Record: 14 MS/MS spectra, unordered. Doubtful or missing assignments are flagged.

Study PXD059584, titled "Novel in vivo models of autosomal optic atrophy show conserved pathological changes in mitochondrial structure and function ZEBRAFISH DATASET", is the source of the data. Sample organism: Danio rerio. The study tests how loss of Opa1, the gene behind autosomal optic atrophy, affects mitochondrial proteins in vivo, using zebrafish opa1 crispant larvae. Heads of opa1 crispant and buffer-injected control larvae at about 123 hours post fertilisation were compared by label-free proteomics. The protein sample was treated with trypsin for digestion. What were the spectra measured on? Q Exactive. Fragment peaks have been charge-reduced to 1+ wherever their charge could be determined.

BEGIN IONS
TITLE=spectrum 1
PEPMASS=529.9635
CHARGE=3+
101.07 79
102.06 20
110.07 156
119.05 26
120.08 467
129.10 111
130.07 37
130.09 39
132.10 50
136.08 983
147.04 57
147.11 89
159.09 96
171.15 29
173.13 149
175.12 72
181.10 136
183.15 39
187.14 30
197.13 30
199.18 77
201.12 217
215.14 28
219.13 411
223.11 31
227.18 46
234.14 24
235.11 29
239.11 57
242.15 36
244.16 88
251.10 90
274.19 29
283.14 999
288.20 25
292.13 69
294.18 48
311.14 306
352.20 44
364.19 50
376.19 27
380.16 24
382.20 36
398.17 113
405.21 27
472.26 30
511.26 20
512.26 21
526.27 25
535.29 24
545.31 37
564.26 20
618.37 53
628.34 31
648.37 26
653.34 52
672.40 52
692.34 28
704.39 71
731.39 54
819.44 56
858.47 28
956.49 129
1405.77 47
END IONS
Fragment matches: y1+ at 147.11; y2+ at 294.18; y7+ at 819.44; y8+ at 956.49; y9++ at 535.29; y11++ at 648.37; b2+ at 292.13; b3+ at 405.21; y1-H2O+ at 129.10; y1-NH3+ at 130.09; Q immonium at 101.07; H immonium at 110.07; F immonium at 120.08; Y immonium at 136.08
Rank 1: YQLLIHNSPVQFK with an M+1 precursor (confidence 95%)
Modifications: none
Theoretical neutral mass: 1585.8617 Da
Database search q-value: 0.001
From protein: Pentraxin family member (apcs, A0A8M1Q134)

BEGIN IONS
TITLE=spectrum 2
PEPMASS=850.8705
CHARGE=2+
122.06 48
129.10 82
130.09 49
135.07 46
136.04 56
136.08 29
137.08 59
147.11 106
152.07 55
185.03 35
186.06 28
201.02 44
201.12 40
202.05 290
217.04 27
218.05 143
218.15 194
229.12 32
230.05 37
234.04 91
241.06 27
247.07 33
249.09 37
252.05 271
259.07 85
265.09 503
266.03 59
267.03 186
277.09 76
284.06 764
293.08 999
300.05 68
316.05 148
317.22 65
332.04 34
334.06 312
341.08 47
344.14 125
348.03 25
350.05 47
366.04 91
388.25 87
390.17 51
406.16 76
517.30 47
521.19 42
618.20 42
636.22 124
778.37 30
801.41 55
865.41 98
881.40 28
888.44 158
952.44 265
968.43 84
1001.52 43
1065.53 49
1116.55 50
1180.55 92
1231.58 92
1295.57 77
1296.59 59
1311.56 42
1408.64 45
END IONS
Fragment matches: y1+ at 147.11; y2+ at 218.15; y3+ at 317.22; y4+ at 388.25; y5+ at 517.30; y7+ at 778.37; y8+ at 865.41; y9+ at 952.44; y10+ at 1065.53; y11+ at 1180.55; y12+ at 1295.57; b2+ at 293.08; b3+ at 406.16; b4+ at 521.19; b5+ at 636.22; y1-H2O+ at 129.10; y1-NH3+ at 130.09; y2-NH3+ at 201.12; y8-CH4SO+ at 801.41; y9-CH4SO+ at 888.44; y10-CH4SO+ at 1001.52; y11-CH4SO+ at 1116.55; y12-CH4SO+ at 1231.58; b5-H2O+ at 618.20; a1+ at 136.04; a2+ at 265.09; int. ID at 229.12; int. M[+15.9949]E-CO at 249.09; int. M[+15.9949]E-H2O at 259.07; int. M[+15.9949]E at 277.09; int. IDD at 344.14
Rank 1: M[+31.9898]EIDDLSSNM[+15.9949]EAVAK (confidence 85%)
Modifications: dioxidation on M1 and oxidation on M10
Theoretical neutral mass: 1699.7281 Da
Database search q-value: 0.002

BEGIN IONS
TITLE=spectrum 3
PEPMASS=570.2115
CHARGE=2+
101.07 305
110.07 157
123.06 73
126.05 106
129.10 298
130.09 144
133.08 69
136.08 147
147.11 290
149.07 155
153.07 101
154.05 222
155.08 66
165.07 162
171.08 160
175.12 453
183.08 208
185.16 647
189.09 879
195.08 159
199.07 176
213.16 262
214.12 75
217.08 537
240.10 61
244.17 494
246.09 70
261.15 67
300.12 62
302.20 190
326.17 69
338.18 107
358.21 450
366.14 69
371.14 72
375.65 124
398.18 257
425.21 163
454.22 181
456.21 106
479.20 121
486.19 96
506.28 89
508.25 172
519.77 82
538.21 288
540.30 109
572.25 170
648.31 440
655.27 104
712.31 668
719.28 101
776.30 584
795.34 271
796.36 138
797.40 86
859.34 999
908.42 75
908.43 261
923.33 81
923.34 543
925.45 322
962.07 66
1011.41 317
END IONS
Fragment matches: y1+ at 175.12; y2+ at 338.18; y3+ at 425.21; y5+ at 719.28; y6+ at 776.30; y7+ at 923.34; b2+ at 217.08; y7-CH4SO+ at 859.34; b2-H2O+ at 199.07; b3-CH4SO+ at 300.12; a2+ at 189.09; parent-CH4SO++ at 538.21; Y immonium at 136.08
Rank 1: SEM[+15.9949]GMM[+31.9898]SYR (confidence 55%) or SEM[+15.9949]GM[+31.9898]MSYR (confidence 35%)
From protein: Beta-crystallin B1 (crybb1l1, E7F8M1)

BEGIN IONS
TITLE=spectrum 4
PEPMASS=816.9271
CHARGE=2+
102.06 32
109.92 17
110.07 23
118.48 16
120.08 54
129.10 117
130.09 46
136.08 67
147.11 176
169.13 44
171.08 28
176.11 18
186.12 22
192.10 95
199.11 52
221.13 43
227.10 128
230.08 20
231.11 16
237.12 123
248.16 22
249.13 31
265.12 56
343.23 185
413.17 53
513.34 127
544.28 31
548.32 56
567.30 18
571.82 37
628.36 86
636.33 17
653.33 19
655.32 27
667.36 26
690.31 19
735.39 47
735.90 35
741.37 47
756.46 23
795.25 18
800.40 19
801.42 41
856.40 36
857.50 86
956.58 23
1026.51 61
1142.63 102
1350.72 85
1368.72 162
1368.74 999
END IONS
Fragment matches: y1+ at 147.11; y3+ at 343.23; y5+ at 513.34; y6+ at 628.36; y7+ at 756.46; y8+ at 857.50; y9+ at 956.58; y11+ at 1142.63; y11++ at 571.82; y12++ at 636.33; y13+ at 1368.74; y14++ at 735.39; b2+ at 265.12; y1-H2O+ at 129.10; y1-NH3+ at 130.09; y13-H2O+ at 1350.72; a2+ at 237.12; int. TP at 199.11; int. PE at 227.10; int. PEGE at 413.17; E immonium at 102.06; Y immonium at 136.08
Rank 1: YTPEGEVTKN[+0.9840]GLPVK (confidence 99%)
Modifications: deamidation on N10
Theoretical neutral mass: 1631.8407 Da
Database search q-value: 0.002
From protein: Calcium-transporting ATPase (atp2a1, Q642Z0)

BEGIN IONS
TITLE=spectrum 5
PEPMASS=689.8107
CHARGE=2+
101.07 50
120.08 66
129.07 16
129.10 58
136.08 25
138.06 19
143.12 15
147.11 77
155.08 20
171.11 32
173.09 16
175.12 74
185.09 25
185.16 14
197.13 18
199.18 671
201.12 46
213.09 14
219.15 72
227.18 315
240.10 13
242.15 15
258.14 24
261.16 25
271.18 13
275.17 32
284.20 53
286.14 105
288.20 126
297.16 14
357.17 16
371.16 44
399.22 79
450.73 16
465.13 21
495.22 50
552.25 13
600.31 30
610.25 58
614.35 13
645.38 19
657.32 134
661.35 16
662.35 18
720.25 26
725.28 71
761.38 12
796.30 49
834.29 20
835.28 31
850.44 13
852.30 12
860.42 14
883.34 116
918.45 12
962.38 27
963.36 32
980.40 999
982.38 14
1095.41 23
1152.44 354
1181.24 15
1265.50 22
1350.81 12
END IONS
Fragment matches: y1+ at 147.11; y2+ at 261.16; y4+ at 495.22; y5+ at 610.25; y6+ at 725.28; y7+ at 796.30; y8+ at 883.34; y9+ at 980.40; y11+ at 1152.44; b2+ at 227.18; b3+ at 284.20; b4+ at 399.22; y1-H2O+ at 129.10; y9-H2O+ at 962.38; a2+ at 199.18; int. LG-CO at 143.12; int. LG at 171.11; int. PS at 185.09; int. DP at 213.09; int. LGD at 286.14; int. DPSA at 371.16; int. ADDM[+31.9898] at 465.13
Rank 1: ILGDPSADDM[+31.9898]ANK (confidence 90%)
Modifications: dioxidation on M10
Theoretical neutral mass: 1377.6082 Da
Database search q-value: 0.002
From protein: Fast skeletal muscle myosin light polypeptide 3 (mylz3, Q9I8U7)

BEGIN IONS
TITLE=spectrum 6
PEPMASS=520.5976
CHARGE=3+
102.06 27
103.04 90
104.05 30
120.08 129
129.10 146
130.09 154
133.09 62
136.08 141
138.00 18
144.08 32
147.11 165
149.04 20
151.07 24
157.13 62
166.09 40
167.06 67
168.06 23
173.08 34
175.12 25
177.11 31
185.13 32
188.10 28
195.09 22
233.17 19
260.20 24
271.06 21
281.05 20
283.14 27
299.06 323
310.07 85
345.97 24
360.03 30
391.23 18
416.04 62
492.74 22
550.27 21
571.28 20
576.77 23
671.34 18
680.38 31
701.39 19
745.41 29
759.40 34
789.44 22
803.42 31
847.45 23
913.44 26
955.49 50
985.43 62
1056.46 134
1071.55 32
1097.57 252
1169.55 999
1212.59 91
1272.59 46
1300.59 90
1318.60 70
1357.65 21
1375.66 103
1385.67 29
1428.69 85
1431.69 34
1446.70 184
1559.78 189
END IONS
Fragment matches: y1+ at 147.11; y2+ at 260.20; y3+ at 391.23; y11+ at 1212.59; y12+ at 1375.66; y13+ at 1446.70; b2+ at 185.13; b11+ at 1169.55; b12+ at 1300.59; y1-H2O+ at 129.10; y1-NH3+ at 130.09; y12-H2O+ at 1357.65; y13-H2O+ at 1428.69; a2+ at 157.13; a12+ at 1272.59; parent+ at 1559.78; M immonium at 104.05; Y immonium at 136.08
Rank 1: IAYLLGLNSADMLK and a calcium ion in place of two protons (+37.947 Da), position not fixed by the fragments (confidence 35%)

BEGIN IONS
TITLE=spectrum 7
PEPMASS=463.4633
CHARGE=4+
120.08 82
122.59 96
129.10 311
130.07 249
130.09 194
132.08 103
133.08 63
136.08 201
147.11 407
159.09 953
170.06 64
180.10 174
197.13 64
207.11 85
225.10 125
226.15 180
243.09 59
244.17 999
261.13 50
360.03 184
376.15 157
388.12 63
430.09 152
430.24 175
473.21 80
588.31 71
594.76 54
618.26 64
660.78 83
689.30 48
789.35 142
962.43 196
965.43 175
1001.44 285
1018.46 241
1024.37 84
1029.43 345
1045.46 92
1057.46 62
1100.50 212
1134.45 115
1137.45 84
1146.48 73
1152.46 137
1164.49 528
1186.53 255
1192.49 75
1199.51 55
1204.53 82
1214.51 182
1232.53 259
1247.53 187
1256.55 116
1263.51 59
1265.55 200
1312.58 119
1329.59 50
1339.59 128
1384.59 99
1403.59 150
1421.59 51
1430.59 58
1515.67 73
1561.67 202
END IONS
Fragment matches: y1+ at 147.11; y2+ at 244.17; y2++ at 122.59; y3+ at 430.24; y5+ at 588.31; y9+ at 1152.46; y10+ at 1265.55; b2+ at 261.13; b3+ at 376.15; b4+ at 473.21; b8+ at 1029.43; b9+ at 1192.49; b12+ at 1421.59; y1-H2O+ at 129.10; y1-NH3+ at 130.09; y2-H2O+ at 226.15; y3-NH3++ at 207.11; y9-H2O+ at 1134.45; y10-H2O+ at 1247.53; b2-CH4SO+ at 197.13; b8-CH4SO+ at 965.43; b11-CH4SO+ at 1256.55; b12-H2O+ at 1403.59; a9+ at 1164.49; Y immonium at 136.08; W immonium at 159.09
Rank 1: LM[+15.9949]DPLLYEYAGTWPK plus a calcium ion in place of two protons (+37.947 Da), site not determined (confidence 90%)

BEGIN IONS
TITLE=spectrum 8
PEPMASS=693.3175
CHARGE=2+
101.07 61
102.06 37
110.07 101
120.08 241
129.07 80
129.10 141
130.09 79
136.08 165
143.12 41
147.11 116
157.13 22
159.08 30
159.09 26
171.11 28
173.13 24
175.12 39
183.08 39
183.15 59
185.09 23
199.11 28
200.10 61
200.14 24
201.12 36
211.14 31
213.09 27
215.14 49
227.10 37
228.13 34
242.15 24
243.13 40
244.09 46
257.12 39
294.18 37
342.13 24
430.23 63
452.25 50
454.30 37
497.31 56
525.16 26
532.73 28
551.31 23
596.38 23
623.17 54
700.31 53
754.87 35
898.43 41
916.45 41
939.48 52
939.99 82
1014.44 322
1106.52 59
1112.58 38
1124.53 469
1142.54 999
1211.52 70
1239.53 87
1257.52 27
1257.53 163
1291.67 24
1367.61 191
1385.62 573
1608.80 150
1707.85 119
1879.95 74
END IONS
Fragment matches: y1+ at 147.11; y2+ at 294.18; y4+ at 452.25; y5+ at 551.31; y8+ at 916.45; y10+ at 1142.54; b2+ at 129.07; b3+ at 244.09; b6+ at 623.17; b12+ at 1239.53; y1-H2O+ at 129.10; y1-NH3+ at 130.09; y8-H2O+ at 898.43; y10-H2O+ at 1124.53; a2+ at 101.07; a12+ at 1211.52; parent+ at 1385.62; int. SA at 159.08; int. DP-CO at 185.09; int. PE-CO at 199.11; int. DP at 213.09; int. PE at 227.10; int. DPE at 342.13; E immonium at 102.06; F immonium at 120.08
Rank 1: GADPEDVIVSAFK and a calcium ion in place of two protons (+37.947 Da), position not fixed by the fragments (confidence 90%)

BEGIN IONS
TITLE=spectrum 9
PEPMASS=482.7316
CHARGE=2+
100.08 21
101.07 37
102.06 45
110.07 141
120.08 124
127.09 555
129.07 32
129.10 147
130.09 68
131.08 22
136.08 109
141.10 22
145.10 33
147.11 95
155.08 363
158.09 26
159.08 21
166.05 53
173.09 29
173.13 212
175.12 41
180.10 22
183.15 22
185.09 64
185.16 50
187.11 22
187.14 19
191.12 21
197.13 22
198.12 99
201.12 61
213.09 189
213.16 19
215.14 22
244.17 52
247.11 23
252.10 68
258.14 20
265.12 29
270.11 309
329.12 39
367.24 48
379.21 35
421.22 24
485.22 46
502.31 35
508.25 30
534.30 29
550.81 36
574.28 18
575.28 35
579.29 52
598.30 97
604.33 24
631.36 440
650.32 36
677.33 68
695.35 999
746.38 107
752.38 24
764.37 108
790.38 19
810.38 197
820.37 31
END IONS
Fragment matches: y1+ at 166.05; y2+ at 329.12; y3+ at 485.22; y4+ at 598.30; y5+ at 695.35; y6+ at 810.38; b2+ at 155.08; b3+ at 270.11; y1-CH4SO+ at 102.06; y2-CH4SO+ at 265.12; y3-CH4SO+ at 421.22; y4-CH4SO+ at 534.30; y5-CH4SO+ at 631.36; y6-CH4SO+ at 746.38; b3-H2O+ at 252.10; a2+ at 127.09; int. PD-CO at 185.09; int. PD at 213.09; int. PLR at 367.24; Y immonium at 136.08
Rank 1: GPDPLRYM[+15.9949] (confidence 99%)
Modifications: oxidation on M8
Theoretical neutral mass: 963.4484 Da
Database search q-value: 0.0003
From protein: Collagen type II, alpha 1 (col2a1a, Q2LDA1)

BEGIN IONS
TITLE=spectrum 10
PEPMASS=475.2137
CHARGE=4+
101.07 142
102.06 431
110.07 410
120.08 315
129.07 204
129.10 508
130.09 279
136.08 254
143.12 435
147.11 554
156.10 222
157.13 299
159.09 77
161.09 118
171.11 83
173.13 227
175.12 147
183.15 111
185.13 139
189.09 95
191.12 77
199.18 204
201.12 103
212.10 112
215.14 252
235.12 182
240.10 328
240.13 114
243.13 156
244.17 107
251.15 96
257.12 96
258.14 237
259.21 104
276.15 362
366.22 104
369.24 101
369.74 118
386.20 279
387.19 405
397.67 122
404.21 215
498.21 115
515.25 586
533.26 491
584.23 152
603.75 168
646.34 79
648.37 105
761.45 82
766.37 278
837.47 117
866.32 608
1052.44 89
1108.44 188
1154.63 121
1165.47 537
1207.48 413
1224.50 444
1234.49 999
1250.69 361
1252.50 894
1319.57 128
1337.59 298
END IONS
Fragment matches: y1+ at 147.11; y2+ at 276.15; y3+ at 404.21; y4+ at 533.26; y5+ at 646.34; b2+ at 243.13; b7+ at 866.32; b9+ at 1108.44; b10+ at 1165.47; b11+ at 1252.50; y1-H2O+ at 129.10; y1-NH3+ at 130.09; y2-H2O+ at 258.14; y3-H2O+ at 386.20; y3-NH3+ at 387.19; y4-H2O+ at 515.25; b11-H2O+ at 1234.49; a2+ at 215.14; a11+ at 1224.50; int. SL-CO at 173.13; int. SL at 201.12; int. QQ at 257.12; Q immonium at 101.07; E immonium at 102.06
Rank 1: LEQQVDDLEGSLEQEK and a calcium ion in place of two protons (+37.947 Da), position not fixed by the fragments (confidence 90%)

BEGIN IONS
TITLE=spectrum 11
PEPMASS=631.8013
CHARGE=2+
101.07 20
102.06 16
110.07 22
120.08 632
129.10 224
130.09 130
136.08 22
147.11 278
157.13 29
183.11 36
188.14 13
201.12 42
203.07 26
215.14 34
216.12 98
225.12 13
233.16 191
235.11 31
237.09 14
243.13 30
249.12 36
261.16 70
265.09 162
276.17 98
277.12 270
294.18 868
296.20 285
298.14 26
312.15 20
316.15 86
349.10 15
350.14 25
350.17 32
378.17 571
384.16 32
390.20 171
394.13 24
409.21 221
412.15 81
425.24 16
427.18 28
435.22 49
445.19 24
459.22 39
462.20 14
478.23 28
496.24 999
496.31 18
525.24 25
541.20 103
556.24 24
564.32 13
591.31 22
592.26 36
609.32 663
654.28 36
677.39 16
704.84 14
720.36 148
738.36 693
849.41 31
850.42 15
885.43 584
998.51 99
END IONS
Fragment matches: y1+ at 147.11; y2+ at 294.18; y3+ at 409.21; y4+ at 496.24; y5+ at 609.32; y6+ at 738.36; y7+ at 885.43; y8+ at 998.51; b2+ at 265.09; b3+ at 378.17; b4+ at 525.24; b5+ at 654.28; y1-H2O+ at 129.10; y1-NH3+ at 130.09; y2-H2O+ at 276.17; y4-H2O+ at 478.23; y5-H2O+ at 591.31; y6-H2O+ at 720.36; a2+ at 237.09; a3+ at 350.17; int. LS-H2O at 183.11; int. LS at 201.12; int. SD at 203.07; int. EL-CO at 215.14; int. EL-H2O at 225.12; int. LF-CO at 233.16; int. EL at 243.13; int. FE-CO at 249.12; int. LF at 261.16; int. FE at 277.12; int. LSD-H2O at 298.14; int. LSD at 316.15; int. SDF at 350.14; int. LFE at 390.20; int. C[+47.9847]LF at 412.15; int. ELSD at 445.19; int. C[+47.9847]LFE at 541.20; E immonium at 102.06; F immonium at 120.08
Rank 1: IC[+47.9847]LFELSDFK (confidence 90%)
Modifications: trioxidation on C2
Theoretical neutral mass: 1261.5900 Da
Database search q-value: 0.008
From protein: Beta-crystallin B1 (crybb1, Q6DGZ8)

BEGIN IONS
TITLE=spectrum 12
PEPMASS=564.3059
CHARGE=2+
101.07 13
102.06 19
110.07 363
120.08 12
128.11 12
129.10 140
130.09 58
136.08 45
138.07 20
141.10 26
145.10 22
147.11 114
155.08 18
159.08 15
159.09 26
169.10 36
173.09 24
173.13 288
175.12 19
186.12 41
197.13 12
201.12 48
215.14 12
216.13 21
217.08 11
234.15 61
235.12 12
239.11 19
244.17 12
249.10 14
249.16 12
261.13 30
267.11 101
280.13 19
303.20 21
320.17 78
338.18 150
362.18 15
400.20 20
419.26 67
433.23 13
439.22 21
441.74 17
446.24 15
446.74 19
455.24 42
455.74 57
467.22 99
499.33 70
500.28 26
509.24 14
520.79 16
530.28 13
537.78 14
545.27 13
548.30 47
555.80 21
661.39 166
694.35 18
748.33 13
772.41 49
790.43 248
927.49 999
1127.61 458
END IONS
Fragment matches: y1+ at 147.11; y2+ at 234.15; y3+ at 419.26; y4+ at 548.30; y5+ at 661.39; y6+ at 790.43; y7+ at 927.49; y8++ at 520.79; b2+ at 201.12; b3+ at 338.18; b4+ at 467.22; y1-H2O+ at 129.10; y1-NH3+ at 130.09; y2-H2O+ at 216.13; y6-H2O+ at 772.41; y7-H2O++ at 455.24; b3-H2O+ at 320.17; b7-NH3++ at 439.22; a2+ at 173.13; parent-NH3++ at 555.80; parent+ at 1127.61; int. HE-CO at 239.11; int. HE-H2O at 249.10; int. HE at 267.11; int. HELE at 509.24; E immonium at 102.06; H immonium at 110.07
Rank 1: SIHELEK[+57.0215]SK (confidence 75%)

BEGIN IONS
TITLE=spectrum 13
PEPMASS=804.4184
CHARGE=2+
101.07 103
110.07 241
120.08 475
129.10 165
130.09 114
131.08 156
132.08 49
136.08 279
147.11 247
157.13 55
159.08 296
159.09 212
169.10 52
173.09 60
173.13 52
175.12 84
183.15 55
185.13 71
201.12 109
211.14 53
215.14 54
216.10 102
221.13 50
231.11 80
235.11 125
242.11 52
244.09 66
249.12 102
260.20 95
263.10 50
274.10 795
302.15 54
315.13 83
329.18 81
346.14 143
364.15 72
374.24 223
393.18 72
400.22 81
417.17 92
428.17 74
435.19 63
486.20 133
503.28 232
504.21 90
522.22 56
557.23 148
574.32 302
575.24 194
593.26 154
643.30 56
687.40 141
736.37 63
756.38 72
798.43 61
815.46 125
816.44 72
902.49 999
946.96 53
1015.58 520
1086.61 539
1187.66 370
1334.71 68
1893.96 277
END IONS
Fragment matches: y1+ at 147.11; y2+ at 260.20; y3+ at 374.24; y4+ at 503.28; y5+ at 574.32; y6+ at 687.40; y7+ at 815.46; y8+ at 902.49; y9+ at 1015.58; y10+ at 1086.61; y11+ at 1187.66; b2+ at 159.08; b3+ at 274.10; b5+ at 522.22; b6+ at 593.26; y1-H2O+ at 129.10; y1-NH3+ at 130.09; y7-NH3+ at 798.43; b5-H2O+ at 504.21; b6-H2O+ at 575.24; a2+ at 131.08; int. AI-CO at 157.13; int. TA at 173.09; int. IS-CO at 173.13; int. AI at 185.13; int. IS at 201.12; int. SQ at 216.10; int. FT-CO at 221.13; int. FT-H2O at 231.11; int. DF-CO at 235.11; int. EN at 244.09; int. FT at 249.12; int. DF at 263.10; int. AEN at 315.13; int. ISQ at 329.18; int. DFT-H2O at 346.14; int. DFT at 364.15; int. AISQ at 400.22; int. ADFT at 435.19; Q immonium at 101.07; F immonium at 120.08
Rank 1: SADFTAISQIAENLK (confidence 99%)
Modifications: none
Theoretical neutral mass: 1606.8203 Da
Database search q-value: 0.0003
From protein: Matrilin-4 isoform X1 (matn4, A0AC58JRA4)

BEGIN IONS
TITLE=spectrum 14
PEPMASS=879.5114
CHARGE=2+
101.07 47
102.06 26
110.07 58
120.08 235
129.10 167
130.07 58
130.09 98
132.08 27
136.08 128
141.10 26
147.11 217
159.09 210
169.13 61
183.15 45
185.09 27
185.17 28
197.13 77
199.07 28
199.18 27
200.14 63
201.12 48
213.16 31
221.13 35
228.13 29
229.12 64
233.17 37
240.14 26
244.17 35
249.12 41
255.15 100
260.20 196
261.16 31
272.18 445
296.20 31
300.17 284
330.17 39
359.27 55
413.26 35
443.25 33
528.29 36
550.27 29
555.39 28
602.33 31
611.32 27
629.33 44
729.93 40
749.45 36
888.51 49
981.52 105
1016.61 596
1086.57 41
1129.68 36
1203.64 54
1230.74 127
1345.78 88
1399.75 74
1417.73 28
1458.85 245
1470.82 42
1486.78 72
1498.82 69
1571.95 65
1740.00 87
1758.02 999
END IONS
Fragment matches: no ion series assigned
Rank 1: unassigned